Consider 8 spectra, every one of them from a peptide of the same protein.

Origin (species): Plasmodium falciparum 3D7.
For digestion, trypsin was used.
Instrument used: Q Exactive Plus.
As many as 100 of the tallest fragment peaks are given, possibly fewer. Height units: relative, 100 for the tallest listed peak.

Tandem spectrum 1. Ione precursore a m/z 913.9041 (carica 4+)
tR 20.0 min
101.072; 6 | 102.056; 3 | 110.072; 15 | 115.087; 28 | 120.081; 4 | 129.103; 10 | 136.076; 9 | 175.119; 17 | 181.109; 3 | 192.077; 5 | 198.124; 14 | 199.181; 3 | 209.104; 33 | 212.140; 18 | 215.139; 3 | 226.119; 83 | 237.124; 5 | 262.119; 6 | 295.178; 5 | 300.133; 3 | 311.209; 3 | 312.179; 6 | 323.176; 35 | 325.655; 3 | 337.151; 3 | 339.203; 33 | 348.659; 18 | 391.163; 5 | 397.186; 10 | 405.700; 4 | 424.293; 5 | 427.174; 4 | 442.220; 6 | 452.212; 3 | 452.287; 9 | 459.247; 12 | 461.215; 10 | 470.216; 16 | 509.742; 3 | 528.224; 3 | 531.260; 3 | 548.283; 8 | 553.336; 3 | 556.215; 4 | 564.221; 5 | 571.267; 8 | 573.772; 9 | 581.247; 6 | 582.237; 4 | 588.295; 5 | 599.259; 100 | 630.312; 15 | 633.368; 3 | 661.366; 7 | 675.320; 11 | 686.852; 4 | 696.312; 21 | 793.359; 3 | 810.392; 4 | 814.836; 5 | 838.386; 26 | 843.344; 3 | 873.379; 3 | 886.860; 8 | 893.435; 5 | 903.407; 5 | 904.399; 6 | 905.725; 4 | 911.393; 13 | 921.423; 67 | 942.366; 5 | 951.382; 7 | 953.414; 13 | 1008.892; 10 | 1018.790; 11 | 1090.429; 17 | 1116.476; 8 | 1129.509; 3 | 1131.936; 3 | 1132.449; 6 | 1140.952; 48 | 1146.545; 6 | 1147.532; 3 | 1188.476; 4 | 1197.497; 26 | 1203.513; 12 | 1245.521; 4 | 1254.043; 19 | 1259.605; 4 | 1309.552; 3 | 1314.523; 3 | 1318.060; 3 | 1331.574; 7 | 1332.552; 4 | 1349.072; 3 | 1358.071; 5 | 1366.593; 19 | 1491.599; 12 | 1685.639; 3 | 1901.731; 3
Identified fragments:
y1 +R 175.119
y2 +H 312.179
y3 +F 459.247
y4 +E 588.295
y5 +S 675.320
y6 +Y 838.386
y7 +D 953.414
y8 +Y 1116.476
y9 +S 1203.513
y10 +Q 1331.574
y11 +C(+57.02) 1491.599
y12(2+) +H 814.836
y13(2+) +G 843.344
y14(2+) +S 886.860
y15(2+) +E 951.382
y16(2+) +D 1008.892
y17(2+) +Y 1090.429
y18(2+) +T 1140.952
y19(2+) +I 1197.497
y20(2+) +L 1254.043
y21(2+) +Q 1318.060
y22(2+) +P 1366.593
y22(3+) 911.393
y25(3+) +PPQ 1018.790
b2 +AH 209.104
b4 +NF 470.216
b5 +E 599.259
b5(2+) 300.133
b6 +P 696.312
b6(2+) 348.659
b7 +P 793.359
b7(2+) 397.186
b8 +Q 921.423
b8(2+) 461.215
b9(2+) +P 509.742
b10 +Q 1146.545
b10(2+) 573.772
b11(2+) +L 630.312
b12(2+) +I 686.852
y3-17 442.220
y4-17 571.267
y15-18(2+) 942.366
y18-18(2+) 1131.936
y18-17(2+) 1132.449
y19-18(2+) 1188.476
y20-17(2+) 1245.521
y21-17(2+) 1309.552
y22-17(2+) 1358.071
b5-18 581.247
b5-17 582.237
b8-18 903.407
b8-17 904.399
b10-17 1129.509
b14-17(2+) 810.392
a2 181.109
a8 893.435
PQ-28 internal 198.124
IT internal 215.139
PQ internal 226.119
NF internal 262.119
PQL internal 339.203
NFE internal 391.163
EPPQ internal 452.212
PQLI internal 452.287
HNFE internal 528.224
PPQPQ internal 548.283
PQLIT internal 553.336
PPQPQL internal 661.366
immonium Q 101.072
immonium E 102.056
immonium H 110.072
immonium F 120.081
immonium Y 136.076
Interpretation: AHNFEPPQPQLITYDESGHC(+57.02)QSYDYSEFHR
Posterior probability: 99%
Other candidates: none found

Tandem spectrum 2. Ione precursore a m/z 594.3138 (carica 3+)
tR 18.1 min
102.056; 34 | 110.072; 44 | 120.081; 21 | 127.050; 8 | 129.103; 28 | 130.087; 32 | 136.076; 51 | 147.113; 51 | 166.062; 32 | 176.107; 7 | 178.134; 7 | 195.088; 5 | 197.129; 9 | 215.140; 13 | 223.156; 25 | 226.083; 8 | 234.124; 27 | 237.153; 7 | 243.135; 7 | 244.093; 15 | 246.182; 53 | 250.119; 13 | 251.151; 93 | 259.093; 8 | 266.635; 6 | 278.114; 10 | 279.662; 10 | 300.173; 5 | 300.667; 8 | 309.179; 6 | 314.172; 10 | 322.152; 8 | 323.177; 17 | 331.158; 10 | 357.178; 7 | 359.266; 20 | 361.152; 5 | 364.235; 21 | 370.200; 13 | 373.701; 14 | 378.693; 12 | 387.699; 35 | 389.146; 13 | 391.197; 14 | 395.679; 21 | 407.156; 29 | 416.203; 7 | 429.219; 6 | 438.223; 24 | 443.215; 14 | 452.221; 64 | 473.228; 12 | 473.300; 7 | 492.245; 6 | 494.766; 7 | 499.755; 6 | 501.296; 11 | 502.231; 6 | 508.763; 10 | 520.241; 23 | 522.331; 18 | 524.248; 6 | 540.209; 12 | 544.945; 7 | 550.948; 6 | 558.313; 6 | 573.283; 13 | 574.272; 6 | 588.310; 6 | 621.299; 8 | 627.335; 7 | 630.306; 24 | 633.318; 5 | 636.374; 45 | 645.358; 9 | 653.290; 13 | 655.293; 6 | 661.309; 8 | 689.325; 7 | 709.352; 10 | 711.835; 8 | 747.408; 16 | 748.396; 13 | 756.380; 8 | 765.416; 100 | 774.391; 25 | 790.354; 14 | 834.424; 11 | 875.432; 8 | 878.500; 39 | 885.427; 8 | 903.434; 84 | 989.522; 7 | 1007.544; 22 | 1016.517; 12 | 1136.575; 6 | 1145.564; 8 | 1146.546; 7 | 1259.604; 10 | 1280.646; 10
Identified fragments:
y1 +K 147.113
y2 +V 246.182
y3 +I 359.266
y4 +Y 522.331
y5 +N 636.374
y6 +E 765.416
y7 +I 878.500
y8 +E 1007.544
y11 +GSE 1280.646
y12(2+) +H 709.352
y14(2+) +HL 834.424
b2 +IH 251.151
b3 +L 364.235
b4 +H 501.296
b5 +G 558.313
b5(2+) 279.662
b6(2+) +S 323.177
b7 +E 774.391
b7(2+) 387.699
b8 +E 903.434
b8(2+) 452.221
b9 +I 1016.517
b9(2+) 508.763
b10 +E 1145.564
b10(2+) 573.283
b11 +N 1259.604
b11(2+) 630.306
b12(2+) +Y 711.835
y1-18 129.103
y1-17 130.087
y6-18 747.408
y6-17 748.396
b6-18 627.335
b6-18(2+) 314.172
b7-18 756.380
b7-18(2+) 378.693
b8-18 885.427
b8-18(2+) 443.215
b9-18(2+) 499.755
b11-18(2+) 621.299
a2 223.156
a4 473.300
p-18(3+) 588.310
HG internal 195.088
EI-28 internal 215.140
EN-18 internal 226.083
EI internal 243.135
EN internal 244.093
NY-28 internal 250.119
EE internal 259.093
NY internal 278.114
IEN internal 357.178
ENY-18 internal 389.146
NYI internal 391.197
ENY internal 407.156
IENY internal 520.241
immonium E 102.056
immonium H 110.072
immonium Y 136.076
Interpretation: IHLHGSEEIENYIVK
Posterior probability: 99%
Other candidates: none found

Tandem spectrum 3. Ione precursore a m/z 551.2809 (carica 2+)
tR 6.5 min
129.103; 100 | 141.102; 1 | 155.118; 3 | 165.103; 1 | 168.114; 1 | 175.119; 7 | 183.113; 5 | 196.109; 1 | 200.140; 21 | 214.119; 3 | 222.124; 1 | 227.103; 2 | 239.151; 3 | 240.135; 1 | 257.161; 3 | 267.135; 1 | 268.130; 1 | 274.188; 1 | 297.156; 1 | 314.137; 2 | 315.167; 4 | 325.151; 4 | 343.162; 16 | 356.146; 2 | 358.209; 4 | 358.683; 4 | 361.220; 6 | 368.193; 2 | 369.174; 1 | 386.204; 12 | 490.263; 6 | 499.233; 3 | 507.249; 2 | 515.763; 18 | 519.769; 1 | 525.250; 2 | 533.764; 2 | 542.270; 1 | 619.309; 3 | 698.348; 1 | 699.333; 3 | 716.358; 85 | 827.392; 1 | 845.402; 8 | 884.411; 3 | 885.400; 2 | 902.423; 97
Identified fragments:
y1 +R 175.119
y2 +V 274.188
y3 +S 361.220
y4 +E 490.263
y5 +E 619.309
y6 +P 716.358
y6(2+) 358.683
y7 +E 845.402
y8 +G 902.423
y9(2+) +K 515.763
b2 +AK 200.140
b3 +G 257.161
b4 +E 386.204
y6-18 698.348
y6-17 699.333
y7-18 827.392
y8-18 884.411
y8-17 885.400
y9-17(2+) 507.249
b2-17 183.113
b3-18 239.151
b3-17 240.135
b4-18 368.193
b4-17 369.174
a4 358.209
p-18(2+) 542.270
EP internal 227.103
KGE-18 internal 297.156
KGE internal 315.167
EPE internal 356.146
Interpretation: AKGEPEESVR
Posterior probability: 99%
Other candidates: none found

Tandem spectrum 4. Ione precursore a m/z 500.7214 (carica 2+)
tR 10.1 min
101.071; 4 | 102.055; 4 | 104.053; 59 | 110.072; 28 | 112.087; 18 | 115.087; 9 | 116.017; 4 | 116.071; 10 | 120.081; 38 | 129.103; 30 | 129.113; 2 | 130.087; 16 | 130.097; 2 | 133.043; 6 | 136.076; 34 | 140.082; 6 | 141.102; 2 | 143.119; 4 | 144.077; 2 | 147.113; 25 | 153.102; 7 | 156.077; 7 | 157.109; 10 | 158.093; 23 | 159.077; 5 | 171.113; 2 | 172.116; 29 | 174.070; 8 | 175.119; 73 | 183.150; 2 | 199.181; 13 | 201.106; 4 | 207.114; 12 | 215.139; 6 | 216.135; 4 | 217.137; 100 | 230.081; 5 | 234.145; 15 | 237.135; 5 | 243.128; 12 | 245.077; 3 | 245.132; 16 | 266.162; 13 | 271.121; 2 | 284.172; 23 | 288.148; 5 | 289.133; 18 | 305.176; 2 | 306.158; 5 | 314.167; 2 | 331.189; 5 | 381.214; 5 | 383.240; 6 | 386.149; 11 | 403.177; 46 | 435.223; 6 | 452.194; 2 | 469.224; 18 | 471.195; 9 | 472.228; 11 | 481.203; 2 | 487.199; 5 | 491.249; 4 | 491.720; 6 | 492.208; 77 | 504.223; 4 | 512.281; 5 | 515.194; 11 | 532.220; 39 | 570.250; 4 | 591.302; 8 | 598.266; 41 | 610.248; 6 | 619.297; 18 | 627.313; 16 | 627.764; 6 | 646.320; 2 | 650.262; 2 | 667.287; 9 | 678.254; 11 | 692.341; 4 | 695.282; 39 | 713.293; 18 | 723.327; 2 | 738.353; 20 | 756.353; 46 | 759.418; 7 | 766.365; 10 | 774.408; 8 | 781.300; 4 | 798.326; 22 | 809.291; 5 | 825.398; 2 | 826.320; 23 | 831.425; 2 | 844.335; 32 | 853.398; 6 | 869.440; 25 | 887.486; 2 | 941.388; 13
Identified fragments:
y1 +R 175.119
y2 +M 306.158
y3 +Y 469.224
y4 +E 598.266
y5 +D 713.293
y6 +M 844.335
b2 +RM 288.148
b3 +D 403.177
b4 +E 532.220
b5 +Y 695.282
b6 +M 826.320
y1-18 157.109
y1-17 158.093
y2-17 289.133
y3-17 452.194
b2-17 271.121
b3-17 386.149
b4-17 515.194
b5-17 678.254
b6-17 809.291
a1 129.113
a4 504.223
a5 667.287
a6 798.326
p-18(2+) 491.720
p-17(2+) 492.208
DE internal 245.077
immonium E 102.055
immonium M 104.053
immonium R-17 112.087
immonium Y 136.076
Interpretation: RMDEYMR
Posterior probability: 99%
Other candidates: none found

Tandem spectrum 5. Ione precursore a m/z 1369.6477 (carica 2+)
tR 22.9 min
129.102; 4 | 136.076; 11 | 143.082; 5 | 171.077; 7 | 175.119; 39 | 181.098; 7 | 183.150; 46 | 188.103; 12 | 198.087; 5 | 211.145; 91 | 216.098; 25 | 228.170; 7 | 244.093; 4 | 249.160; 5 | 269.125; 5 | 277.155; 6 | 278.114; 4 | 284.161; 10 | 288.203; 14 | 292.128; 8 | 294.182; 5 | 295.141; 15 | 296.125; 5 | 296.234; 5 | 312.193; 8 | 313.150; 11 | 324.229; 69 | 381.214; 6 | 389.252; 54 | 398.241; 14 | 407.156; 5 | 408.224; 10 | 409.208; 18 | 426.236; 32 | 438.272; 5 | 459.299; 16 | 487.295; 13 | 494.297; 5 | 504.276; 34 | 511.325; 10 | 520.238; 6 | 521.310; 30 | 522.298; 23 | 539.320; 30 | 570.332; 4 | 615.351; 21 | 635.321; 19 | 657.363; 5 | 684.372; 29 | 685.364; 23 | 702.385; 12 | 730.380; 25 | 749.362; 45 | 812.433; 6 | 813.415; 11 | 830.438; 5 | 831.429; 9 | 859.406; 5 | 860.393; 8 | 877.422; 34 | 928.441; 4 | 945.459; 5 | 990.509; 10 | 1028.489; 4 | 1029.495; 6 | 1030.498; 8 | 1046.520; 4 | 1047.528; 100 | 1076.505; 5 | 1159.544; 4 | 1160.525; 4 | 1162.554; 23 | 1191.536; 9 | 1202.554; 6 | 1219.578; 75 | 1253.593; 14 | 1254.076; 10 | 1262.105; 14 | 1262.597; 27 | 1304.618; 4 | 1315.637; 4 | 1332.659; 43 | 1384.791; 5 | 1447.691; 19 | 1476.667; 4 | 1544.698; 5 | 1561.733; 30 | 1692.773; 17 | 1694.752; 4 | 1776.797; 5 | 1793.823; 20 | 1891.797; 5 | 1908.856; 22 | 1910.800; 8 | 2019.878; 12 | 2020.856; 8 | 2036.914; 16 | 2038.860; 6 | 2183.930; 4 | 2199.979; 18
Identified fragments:
y1 +R 175.119
y2 +L 288.203
y3 +T 389.252
y4 +D 504.276
y5 +M 635.321
y6 +N 749.362
y7 +Q 877.422
y8 +L 990.509
y9 +G 1047.528
y10 +D 1162.554
y11 +G 1219.578
y12 +L 1332.659
y13 +D 1447.691
y14 +N 1561.733
y15 +M 1692.773
y16 +T 1793.823
y17 +D 1908.856
y18 +Q 2036.914
y19 +Y 2199.979
y22(2+) +PLL 1262.105
b2 +NT 216.098
b3 +P 313.150
b4 +L 426.236
b5 +L 539.320
b6 +Y 702.385
b7 +Q 830.438
b9 +DT 1046.520
y7-18 859.406
y7-17 860.393
y9-17 1030.498
y11-17 1202.554
y12-17 1315.637
y14-17 1544.698
y16-17 1776.797
y18-17 2019.878
y22-17(2+) 1253.593
b2-18 198.087
b3-18 295.141
b3-17 296.125
b4-18 408.224
b4-17 409.208
b5-18 521.310
b5-17 522.298
b6-18 684.372
b6-17 685.364
b7-18 812.433
b7-17 813.415
b8-17 928.441
b9-17 1029.495
b10-18 1159.544
b10-17 1160.525
a2 188.103
a4 398.241
a5 511.325
PL-28 internal 183.150
PL internal 211.145
QD internal 244.093
LY-28 internal 249.160
LY internal 277.155
YQ internal 292.128
TPL-18 internal 294.182
TPL internal 312.193
PLL internal 324.229
YQD internal 407.156
PLLY internal 487.295
PLLYQ internal 615.351
PLLYQD internal 730.380
immonium Y 136.076
y22(2+) iso1 1262.597
Interpretation: NTPLLYQDTMNDLGDGLQNMDTLR
Posterior probability: 99%
Other candidates: none found

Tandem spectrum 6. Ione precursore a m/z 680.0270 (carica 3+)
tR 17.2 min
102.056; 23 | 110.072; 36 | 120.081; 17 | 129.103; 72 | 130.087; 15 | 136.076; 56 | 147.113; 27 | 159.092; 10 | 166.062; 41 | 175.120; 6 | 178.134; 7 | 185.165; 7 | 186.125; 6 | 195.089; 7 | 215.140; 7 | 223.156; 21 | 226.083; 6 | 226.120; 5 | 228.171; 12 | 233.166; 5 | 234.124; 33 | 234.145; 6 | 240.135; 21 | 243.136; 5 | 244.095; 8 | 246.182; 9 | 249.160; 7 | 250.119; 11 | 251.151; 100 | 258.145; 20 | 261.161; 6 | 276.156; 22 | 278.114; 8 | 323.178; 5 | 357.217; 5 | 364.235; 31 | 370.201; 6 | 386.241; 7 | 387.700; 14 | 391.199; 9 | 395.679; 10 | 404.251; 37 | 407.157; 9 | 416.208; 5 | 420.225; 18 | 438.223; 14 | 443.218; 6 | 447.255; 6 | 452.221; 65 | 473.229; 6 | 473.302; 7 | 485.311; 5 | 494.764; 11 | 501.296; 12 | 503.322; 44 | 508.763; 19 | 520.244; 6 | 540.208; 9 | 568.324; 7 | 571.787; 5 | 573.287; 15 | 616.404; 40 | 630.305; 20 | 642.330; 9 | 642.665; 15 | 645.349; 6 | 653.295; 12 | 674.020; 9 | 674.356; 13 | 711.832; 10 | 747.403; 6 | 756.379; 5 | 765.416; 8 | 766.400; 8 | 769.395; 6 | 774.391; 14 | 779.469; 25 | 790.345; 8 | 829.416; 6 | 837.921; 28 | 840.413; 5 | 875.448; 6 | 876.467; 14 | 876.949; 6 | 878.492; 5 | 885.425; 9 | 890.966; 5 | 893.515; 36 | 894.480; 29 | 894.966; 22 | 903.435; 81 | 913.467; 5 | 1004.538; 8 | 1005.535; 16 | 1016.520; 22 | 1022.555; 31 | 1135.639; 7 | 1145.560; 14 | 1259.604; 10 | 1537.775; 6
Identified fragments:
y1 +K 147.113
y2 +E 276.156
y3 +K 404.251
y4 +V 503.322
y5 +I 616.404
y6 +Y 779.469
y7 +N 893.515
y7(2+) 447.255
y8 +E 1022.555
y9 +I 1135.639
y9(2+) 568.324
y13 1537.775
y13(2+) 769.395
y14(2+) +H 837.921
y16(3+) +HL 642.330
b2 +IH 251.151
b3 +L 364.235
b4 +H 501.296
b6 +GS 645.349
b6(2+) 323.178
b7 +E 774.391
b7(2+) 387.700
b8 +E 903.435
b8(2+) 452.221
b9 +I 1016.520
b9(2+) 508.763
b10 +E 1145.560
b10(2+) 573.287
b11 +N 1259.604
b11(2+) 630.305
b12(2+) +Y 711.832
y1-18 129.103
y1-17 130.087
y2-18 258.145
y3-18 386.241
y4-18 485.311
y8-18 1004.538
y8-17 1005.535
y14-17(2+) 829.416
b7-18 756.379
b8-18 885.425
b8-18(2+) 443.218
a2 223.156
a4 473.302
p-18(3+) 674.020
p-17(3+) 674.356
HG internal 195.089
EI-28 internal 215.140
EN-18 internal 226.083
VK internal 228.171
EI internal 243.136
EN internal 244.095
NY-28 internal 250.119
NY internal 278.114
VKE internal 357.217
NYI internal 391.199
ENY internal 407.157
IENY internal 520.244
immonium E 102.056
immonium H 110.072
immonium Y 136.076
y16(3+) iso1 642.665
Interpretation: IHLHGSEEIENYIVKEK
Posterior probability: 99%
Other candidates: none found

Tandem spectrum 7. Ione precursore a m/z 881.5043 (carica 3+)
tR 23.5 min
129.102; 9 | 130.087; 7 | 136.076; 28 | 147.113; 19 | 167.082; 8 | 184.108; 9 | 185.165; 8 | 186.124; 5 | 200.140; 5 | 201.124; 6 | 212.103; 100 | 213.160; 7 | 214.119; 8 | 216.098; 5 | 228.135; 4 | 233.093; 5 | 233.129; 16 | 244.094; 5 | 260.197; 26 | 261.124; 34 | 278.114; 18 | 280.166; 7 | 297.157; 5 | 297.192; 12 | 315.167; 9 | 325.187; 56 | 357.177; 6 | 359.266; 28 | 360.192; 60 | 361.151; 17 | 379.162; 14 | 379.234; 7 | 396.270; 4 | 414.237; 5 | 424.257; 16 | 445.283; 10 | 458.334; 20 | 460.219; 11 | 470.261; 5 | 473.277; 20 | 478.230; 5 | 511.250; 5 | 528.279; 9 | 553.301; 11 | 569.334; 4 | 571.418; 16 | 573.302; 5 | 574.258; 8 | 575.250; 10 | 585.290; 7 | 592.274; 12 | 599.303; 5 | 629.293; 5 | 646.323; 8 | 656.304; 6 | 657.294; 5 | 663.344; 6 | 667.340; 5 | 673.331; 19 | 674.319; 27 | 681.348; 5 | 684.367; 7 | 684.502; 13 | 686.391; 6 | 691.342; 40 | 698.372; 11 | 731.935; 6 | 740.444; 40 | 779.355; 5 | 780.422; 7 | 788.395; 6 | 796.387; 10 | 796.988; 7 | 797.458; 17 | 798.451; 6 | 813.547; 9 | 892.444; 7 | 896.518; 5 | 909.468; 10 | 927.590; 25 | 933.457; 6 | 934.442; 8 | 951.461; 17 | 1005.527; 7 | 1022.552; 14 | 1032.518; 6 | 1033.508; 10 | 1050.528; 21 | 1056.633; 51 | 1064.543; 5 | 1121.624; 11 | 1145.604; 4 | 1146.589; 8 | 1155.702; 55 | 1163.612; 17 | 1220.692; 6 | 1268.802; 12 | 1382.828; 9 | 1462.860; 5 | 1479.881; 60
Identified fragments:
y1 +K 147.113
y2 +L 260.197
y3 +V 359.266
y4 +V 458.334
y5 +L 571.418
y6 +I 684.502
y7 +E 813.547
y8 +N 927.590
y9 +E 1056.633
y10 +V 1155.702
y12 +NI 1382.828
y13 +P 1479.881
y13(2+) 740.444
y14(2+) +I 796.988
b2 +YN 278.114
b3 +T 379.162
b4 +V 478.230
b5 +N 592.274
b6 +V 691.342
b7 +P 788.395
b8 +Y 951.461
b9 +V 1050.528
b10 +I 1163.612
y1-18 129.102
y1-17 130.087
y13-17 1462.860
y13-17(2+) 731.935
b3-18 361.151
b4-18 460.219
b5-18 574.258
b5-17 575.250
b6-18 673.331
b6-17 674.319
b8-18 933.457
b9-18 1032.518
b9-17 1033.508
b10-18 1145.604
b10-17 1146.589
a6 663.344
PN-28 internal 184.108
VI-28 internal 185.165
VN-28 internal 186.124
NI-28 internal 200.140
TV internal 201.124
PN internal 212.103
VI internal 213.160
VN internal 214.119
NT internal 216.098
NI internal 228.135
PY-28 internal 233.129
EN internal 244.094
PY internal 261.124
NTV-18 internal 297.157
NTV internal 315.167
IPN internal 325.187
NEI internal 357.177
VPY internal 360.192
TVNV internal 414.237
VIPN internal 424.257
NEIL internal 470.261
PYVI internal 473.277
PNIVE internal 553.301
PNIVEN internal 667.340
immonium Y 136.076
Interpretation: YNTVNVPYVIPNIVENEILVVLK
Posterior probability: 99%
Other candidates: none found

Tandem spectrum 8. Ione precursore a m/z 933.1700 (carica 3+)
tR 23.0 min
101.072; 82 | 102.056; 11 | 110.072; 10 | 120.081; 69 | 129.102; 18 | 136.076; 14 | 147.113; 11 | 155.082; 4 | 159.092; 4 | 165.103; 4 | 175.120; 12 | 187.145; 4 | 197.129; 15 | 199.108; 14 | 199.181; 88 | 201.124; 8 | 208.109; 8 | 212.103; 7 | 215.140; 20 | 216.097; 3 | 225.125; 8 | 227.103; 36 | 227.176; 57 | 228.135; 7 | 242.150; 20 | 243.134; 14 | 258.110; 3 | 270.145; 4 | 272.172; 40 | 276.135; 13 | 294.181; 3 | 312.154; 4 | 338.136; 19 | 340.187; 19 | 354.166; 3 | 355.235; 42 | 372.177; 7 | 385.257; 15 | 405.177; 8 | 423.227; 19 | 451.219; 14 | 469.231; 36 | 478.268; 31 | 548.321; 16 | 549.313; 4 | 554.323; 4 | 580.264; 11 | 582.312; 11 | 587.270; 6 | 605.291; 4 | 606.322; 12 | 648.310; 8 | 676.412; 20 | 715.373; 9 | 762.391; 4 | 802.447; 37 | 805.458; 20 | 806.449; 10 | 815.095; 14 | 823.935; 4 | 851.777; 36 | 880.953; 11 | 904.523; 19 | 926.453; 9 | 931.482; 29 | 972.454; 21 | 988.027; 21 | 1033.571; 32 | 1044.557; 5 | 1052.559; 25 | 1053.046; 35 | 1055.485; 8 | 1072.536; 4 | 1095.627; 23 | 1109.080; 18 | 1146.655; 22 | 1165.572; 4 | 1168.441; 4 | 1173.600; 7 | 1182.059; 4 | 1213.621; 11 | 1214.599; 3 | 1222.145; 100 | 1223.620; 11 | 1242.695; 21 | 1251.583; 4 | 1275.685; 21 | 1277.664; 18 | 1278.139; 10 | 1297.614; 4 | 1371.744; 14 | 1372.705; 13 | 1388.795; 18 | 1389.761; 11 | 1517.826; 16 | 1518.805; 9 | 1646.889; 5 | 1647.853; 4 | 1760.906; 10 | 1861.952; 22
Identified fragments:
y1 +R 175.120
y2 +P 272.172
y3 +I 385.257
y4 +Y 548.321
y5 +K 676.412
y6 +E 805.458
y7 +V 904.523
y8 +E 1033.571
y9 +I 1146.655
y10 +E 1275.685
y11 +L 1388.795
y12 +E 1517.826
y13 +E 1646.889
y13(2+) 823.935
y14 +N 1760.906
y14(2+) 880.953
y15 +T 1861.952
y15(2+) 931.482
y16(2+) +I 988.027
y17(2+) +E 1052.559
y18(2+) +I 1109.080
y19(2+) +E 1173.600
y20(2+) +P 1222.145
y20(3+) 815.095
b2 +II 227.176
b3 +Q 355.235
y11-17 1371.744
y20-17(2+) 1213.621
y21-17(2+) 1277.664
a2 199.181
IT-28 internal 187.145
IT-18 internal 197.129
PE-28 internal 199.108
IT internal 215.140
TN internal 216.097
EI-18 internal 225.125
PE internal 227.103
IQ internal 242.150
EI internal 243.134
PEI internal 340.187
EIE-18 internal 354.166
EIE internal 372.177
PEIE internal 469.231
PEIEI internal 582.312
immonium Q 101.072
immonium E 102.056
immonium Y 136.076
Interpretation: IIQPEIEITNEELEIEVEKYIPR
Posterior probability: 99%
Other candidates: none found

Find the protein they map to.
PhIL1 interacting protein PIP2 (PF3D7_1431100, Q8ILF4).

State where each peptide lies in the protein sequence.
NTPLLYQDTMNDLGDGLQNMDTLR (10-33), IHLHGSEEIENYIVK (105-119), IHLHGSEEIENYIVKEK (105-121), YNTVNVPYVIPNIVENEILVVLK (187-209), IIQPEIEITNEELEIEVEKYIPR (211-233), AKGEPEESVR (251-260), RMDEYMR (293-299), AHNFEPPQPQLITYDESGHCQSYDYSEFHR (307-336).

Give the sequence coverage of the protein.
134 of 347 residues, which is 39%.